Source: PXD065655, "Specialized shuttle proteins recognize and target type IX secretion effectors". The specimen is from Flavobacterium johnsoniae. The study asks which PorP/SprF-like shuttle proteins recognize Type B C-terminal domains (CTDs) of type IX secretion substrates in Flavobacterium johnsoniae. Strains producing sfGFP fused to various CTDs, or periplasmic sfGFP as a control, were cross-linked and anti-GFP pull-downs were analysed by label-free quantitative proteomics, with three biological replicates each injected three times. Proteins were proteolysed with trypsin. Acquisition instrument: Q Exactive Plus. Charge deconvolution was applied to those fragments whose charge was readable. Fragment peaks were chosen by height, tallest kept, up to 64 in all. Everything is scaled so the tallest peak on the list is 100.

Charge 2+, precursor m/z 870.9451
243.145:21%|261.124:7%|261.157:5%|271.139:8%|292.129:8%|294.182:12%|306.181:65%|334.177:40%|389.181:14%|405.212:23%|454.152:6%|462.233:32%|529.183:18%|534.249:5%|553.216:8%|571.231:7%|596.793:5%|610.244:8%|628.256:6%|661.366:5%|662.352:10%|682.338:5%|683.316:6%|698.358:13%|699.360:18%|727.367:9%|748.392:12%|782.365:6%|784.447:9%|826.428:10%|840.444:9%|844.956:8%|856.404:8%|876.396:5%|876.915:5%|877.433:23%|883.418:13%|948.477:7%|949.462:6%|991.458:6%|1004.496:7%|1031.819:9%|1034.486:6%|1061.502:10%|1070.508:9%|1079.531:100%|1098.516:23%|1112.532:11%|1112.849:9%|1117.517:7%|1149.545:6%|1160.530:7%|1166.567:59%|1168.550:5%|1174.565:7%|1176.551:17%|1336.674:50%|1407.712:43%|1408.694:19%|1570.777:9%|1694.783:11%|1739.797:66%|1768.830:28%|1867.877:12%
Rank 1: (+57.02)-LYAGLSPVTFTSADNK
Conf.: strong, 85%
PTMs: carbamidomethylation on the N-terminus
Elemental formula: C78H121N19O26
Matched intensity: 49%
Source protein: TonB-dependent Receptor Plug Domain (SAMN05444388_10978, A0A1M5S0F2)
Protein's organism: Flavobacterium johnsoniae
Precursor neutral mass: 1739.876 Da
Marked peaks:
243.145:21% <y2-H2O>|261.124:7% <?>|261.157:5% <y2>|271.139:8% <?>|292.129:8% <int(YAG)>|294.182:12% <?>|306.181:65% <a2>|334.177:40% <b2>|389.181:14% <?>|405.212:23% <b3>|454.152:6% <?>|462.233:32% <b4>|529.183:18% <?>|534.249:5% <y5>|553.216:8% <?>|571.231:7% <?>|596.793:5% <?>|610.244:8% <?>|628.256:6% <?>|661.366:5% <?>|662.352:10% <b6>|682.338:5% <?>|683.316:6% <?>|698.358:13% <?>|699.360:18% <?>|727.367:9% <?>|748.392:12% <?>|782.365:6% <y7>|784.447:9% <?>|826.428:10% <?>|840.444:9% <?>|844.956:8% <?>|856.404:8% <?>|876.396:5% <?>|876.915:5% <?>|877.433:23% <?>|883.418:13% <y8>|948.477:7% <?>|949.462:6% <?>|991.458:6% <?>|1004.496:7% <?>|1031.819:9% <?>|1034.486:6% <?>|1061.502:10% <?>|1070.508:9% <?>|1079.531:100% <y10>|1098.516:23% <?>|1112.532:11% <?>|1112.849:9% <?>|1117.517:7% <?>|1149.545:6% <y11-NH3>|1160.530:7% <?>|1166.567:59% <y11>|1168.550:5% <?>|1174.565:7% <?>|1176.551:17% <?>|1336.674:50% <y13>|1407.712:43% <y14>|1408.694:19% <?>|1570.777:9% <y15>|1694.783:11% <?>|1739.797:66% <?>|1768.830:28% <?>|1867.877:12% <?>